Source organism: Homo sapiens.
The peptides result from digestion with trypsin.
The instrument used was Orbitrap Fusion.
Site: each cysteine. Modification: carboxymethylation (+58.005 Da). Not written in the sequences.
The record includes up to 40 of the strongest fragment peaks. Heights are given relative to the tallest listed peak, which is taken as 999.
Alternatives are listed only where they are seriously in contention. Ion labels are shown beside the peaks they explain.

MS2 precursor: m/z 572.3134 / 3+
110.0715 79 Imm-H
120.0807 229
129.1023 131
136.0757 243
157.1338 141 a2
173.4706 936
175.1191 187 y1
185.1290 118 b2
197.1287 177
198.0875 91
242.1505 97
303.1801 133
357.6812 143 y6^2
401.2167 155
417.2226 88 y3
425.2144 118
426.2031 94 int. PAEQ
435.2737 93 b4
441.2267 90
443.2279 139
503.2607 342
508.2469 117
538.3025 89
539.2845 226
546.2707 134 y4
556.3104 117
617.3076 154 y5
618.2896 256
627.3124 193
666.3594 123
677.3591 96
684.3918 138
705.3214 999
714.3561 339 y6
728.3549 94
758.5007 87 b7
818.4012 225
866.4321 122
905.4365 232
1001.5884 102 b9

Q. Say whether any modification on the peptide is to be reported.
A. Nope.

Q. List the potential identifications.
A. ALLHPLLQDPAEQNR
Probability correct: 0.99
Probable second peptide in the scan: QISNLQQSISDAEQR/3 at m/z 572.96, with 242.15 is b2; 303.18 is y2; 443.23 is b4; 503.26 is y4; 556.31 is b5; 618.29 is y5; 705.32 is y6; 818.40 is y7; 905.44 is y8